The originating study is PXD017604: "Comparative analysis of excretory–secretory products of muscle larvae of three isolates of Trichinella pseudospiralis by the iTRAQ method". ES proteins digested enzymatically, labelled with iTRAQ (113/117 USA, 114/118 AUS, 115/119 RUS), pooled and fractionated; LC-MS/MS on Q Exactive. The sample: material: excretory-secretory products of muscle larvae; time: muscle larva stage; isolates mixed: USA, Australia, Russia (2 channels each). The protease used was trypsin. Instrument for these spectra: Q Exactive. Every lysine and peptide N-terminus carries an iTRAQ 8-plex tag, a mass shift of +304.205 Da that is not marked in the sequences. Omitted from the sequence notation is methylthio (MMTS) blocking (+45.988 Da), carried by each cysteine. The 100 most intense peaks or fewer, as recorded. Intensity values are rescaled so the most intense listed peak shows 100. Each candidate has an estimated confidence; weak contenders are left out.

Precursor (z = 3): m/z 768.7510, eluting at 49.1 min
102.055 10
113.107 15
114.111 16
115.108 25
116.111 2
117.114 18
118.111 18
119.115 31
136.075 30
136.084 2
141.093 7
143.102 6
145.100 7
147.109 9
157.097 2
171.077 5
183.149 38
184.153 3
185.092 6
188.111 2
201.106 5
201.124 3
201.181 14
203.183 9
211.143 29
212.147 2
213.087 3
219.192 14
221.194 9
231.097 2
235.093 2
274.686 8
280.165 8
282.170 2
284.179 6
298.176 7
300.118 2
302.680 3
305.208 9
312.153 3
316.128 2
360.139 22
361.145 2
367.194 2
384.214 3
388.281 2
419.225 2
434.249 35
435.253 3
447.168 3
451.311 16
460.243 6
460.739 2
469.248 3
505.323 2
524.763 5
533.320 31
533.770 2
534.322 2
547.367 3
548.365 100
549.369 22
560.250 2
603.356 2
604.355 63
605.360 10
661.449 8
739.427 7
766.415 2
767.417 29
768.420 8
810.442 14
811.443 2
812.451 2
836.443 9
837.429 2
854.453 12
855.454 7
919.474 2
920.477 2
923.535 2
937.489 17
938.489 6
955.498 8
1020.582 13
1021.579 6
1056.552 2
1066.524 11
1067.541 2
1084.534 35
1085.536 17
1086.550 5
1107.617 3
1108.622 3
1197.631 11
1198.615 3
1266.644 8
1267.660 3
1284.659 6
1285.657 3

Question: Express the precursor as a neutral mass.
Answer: 2303.231 Da, which is the difference m/z − 1.00728 multiplied by 3.

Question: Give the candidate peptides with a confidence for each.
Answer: EVAYSTEISPICLPK - 99%

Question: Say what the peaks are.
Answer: Imm-E (102.055), reporter ion (113.107), reporter ion (114.111), reporter ion (115.108), reporter ion (116.111), reporter ion (117.114), reporter ion (118.111), reporter ion (119.115), Imm-Y (136.075), internal SP-CO (157.097), internal PI-CO (183.149), internal PI-CO iso1 (184.153), internal SP (185.092), internal IS (201.124), internal PI (211.143), internal PI iso1 (212.147), internal TE-H2O (213.087), internal TE (231.097), y2++ (274.686), internal ISP-H2O (280.165), internal ISP (298.176), whole tag (305.208), internal PIC (360.139), internal PIC iso1 (361.145), b1 (434.249), b1 iso1 (435.253), internal SPIC (447.168), y1 (451.311), a2 (505.323), b2 (533.320), b2 iso1 (534.322), y2 (548.365), y2 iso1 (549.369), b3 (604.355), b3 iso1 (605.360), y3 (661.449), y4 (810.442), y4 iso1 (811.443), y4 iso2 (812.451), b5-H2O (836.443), b5 (854.453), b5 iso1 (855.454), y5 (923.535), b6-H2O (937.489), b6-H2O iso1 (938.489), b6 (955.498), y6 (1020.582), y6 iso1 (1021.579), b7-H2O (1066.524), b7 (1084.534), b7 iso1 (1085.536), y7 (1107.617), y7 iso1 (1108.622), b8 (1197.631), b9-H2O (1266.644), b9 (1284.659), b9 iso1 (1285.657)

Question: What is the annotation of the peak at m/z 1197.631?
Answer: The peak at m/z 1197.631 comes from b8, that is, the first 8 residues (EVAYSTEI), charge 1+.